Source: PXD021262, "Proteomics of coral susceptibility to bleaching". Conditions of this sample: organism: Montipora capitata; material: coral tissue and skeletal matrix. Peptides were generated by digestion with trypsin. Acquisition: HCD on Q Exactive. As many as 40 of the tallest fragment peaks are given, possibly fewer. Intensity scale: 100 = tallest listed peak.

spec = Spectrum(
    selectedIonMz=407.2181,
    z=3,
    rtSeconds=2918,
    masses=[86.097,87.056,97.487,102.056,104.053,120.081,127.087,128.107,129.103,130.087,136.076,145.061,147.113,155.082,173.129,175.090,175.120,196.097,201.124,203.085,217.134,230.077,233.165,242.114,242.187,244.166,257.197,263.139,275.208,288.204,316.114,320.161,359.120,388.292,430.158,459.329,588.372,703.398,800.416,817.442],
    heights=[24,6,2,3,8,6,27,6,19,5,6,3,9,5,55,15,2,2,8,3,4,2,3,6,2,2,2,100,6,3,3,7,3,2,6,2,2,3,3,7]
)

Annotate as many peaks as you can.
147.113 → y1
275.208 → y2
388.292 → y3
459.329 → y4
588.372 → y5
703.398 → y6
817.442 → y7
201.124 → b2
129.103 → y1-H2O
130.087 → y1-NH3
257.197 → y2-H2O
800.416 → y7-NH3
173.129 → a2
244.166 → a3
316.114 → int. DEA
359.120 → int. NDE
430.158 → int. NDEA
86.097 → imm. L/I
87.056 → imm. N
102.056 → imm. E
104.053 → imm. M

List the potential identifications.
- SIAMNDEAIKK - 99%

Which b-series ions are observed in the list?
b2.

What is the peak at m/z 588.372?
mz=588.372; ion=y5; description=the last 5 residues (EAIKK), charge 1+